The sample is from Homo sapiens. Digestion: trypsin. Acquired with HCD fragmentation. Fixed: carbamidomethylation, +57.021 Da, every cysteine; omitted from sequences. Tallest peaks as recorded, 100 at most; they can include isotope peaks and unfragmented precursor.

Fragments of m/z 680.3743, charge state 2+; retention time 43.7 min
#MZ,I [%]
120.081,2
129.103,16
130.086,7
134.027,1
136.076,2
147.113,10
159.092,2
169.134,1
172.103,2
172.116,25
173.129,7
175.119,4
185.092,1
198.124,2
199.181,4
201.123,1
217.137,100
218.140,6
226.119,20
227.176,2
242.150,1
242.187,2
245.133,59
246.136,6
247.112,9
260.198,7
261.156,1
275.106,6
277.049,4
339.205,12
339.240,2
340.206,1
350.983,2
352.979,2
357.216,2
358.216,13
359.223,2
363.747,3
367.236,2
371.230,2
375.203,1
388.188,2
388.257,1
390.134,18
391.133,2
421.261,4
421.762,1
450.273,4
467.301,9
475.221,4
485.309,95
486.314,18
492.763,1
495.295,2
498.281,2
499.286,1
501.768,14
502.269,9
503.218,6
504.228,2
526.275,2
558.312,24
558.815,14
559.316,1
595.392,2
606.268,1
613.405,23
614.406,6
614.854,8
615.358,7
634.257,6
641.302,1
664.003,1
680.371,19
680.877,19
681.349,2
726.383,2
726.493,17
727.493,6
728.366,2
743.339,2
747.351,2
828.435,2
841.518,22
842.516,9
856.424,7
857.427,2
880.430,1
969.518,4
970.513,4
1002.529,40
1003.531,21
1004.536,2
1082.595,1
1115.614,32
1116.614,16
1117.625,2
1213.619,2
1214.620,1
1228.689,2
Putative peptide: MLLCDIKPQIK with an M+1 precursor
Estimated confidence: 75%
Other possibilities: MLLCDIKPQ[+0.9840]IK (15%)
A deamidated peptide is hard to tell from a heavier isotope of the unmodified one.
Species: Homo sapiens
Labelled peaks (first sequence):
- y1-H2O, 129.103
- y1-NH3, 130.086
- y1, 147.113
- PQ-CO internal, 198.124
- LL-CO internal, 199.181
- a2, 217.137
- a2 isotope, 218.140
- PQ internal, 226.119
- LL internal, 227.176
- QI internal, 242.150
- y2-H2O, 242.187
- b2, 245.133
- b2 isotope, 246.136
- y2, 260.198
- PQI internal, 339.205
- IKP internal, 339.240
- PQI internal isotope, 340.206
- DIK internal, 357.216
- b3, 358.216
- b3 isotope, 359.223
- y6++, 363.747
- y3-NH3, 371.230
- y3, 388.257
- y7++, 421.261
- y7++ isotope, 421.762
- y4-H2O, 467.301
- y4, 485.309
- y4 isotope, 486.314
- y8-NH3++, 492.763
- y5, 613.405
- y5 isotope, 614.406
- y6, 726.493
- y6 isotope, 727.493
- y7, 841.518
- y7 isotope, 842.516